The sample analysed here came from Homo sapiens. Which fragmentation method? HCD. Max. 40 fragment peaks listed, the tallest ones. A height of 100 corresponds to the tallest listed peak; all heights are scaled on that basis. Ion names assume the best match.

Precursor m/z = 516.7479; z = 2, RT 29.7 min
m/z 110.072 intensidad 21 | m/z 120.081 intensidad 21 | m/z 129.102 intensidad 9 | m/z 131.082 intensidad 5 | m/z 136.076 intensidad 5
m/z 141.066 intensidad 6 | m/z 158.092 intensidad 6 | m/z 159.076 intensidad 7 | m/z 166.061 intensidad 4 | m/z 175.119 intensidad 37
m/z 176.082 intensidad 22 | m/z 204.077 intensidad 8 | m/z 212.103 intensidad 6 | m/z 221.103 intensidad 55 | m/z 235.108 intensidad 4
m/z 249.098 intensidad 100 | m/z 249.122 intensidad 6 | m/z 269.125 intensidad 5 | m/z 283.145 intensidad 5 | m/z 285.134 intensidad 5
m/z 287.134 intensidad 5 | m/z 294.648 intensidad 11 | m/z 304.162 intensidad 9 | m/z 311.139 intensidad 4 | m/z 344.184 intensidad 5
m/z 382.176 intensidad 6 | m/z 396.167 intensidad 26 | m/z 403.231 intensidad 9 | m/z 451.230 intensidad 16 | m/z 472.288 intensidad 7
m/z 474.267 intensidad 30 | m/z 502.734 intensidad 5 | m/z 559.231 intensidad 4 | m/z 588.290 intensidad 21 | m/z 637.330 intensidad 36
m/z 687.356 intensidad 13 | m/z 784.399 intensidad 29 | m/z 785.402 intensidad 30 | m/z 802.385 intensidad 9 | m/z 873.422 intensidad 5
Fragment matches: y1+ = 175.119, y2+ = 304.162, y3+ = 403.231, y4+ = 474.267, y5+ = 637.330, y6+ = 784.399, b2+ = 249.098, b3+ = 396.167, b4+ = 559.231, y1-NH3+ = 158.092, y2-NH3+ = 287.134, a2+ = 221.103, int. YA = 235.108, int. FY-CO = 283.145, int. HF = 285.134, int. FY = 311.139, int. FYA = 382.176, imm(H) = 110.072, imm(F) = 120.081, imm(Y) = 136.076
Proposed sequence: (-17.03)-QHFYAVER
Est. probability: 0.99
Close rivals: none
Precursor error: -1.2 ppm; Matched intensity: 67%; Bonds covered: 6 of 7; Observed mass: 1031.481 Da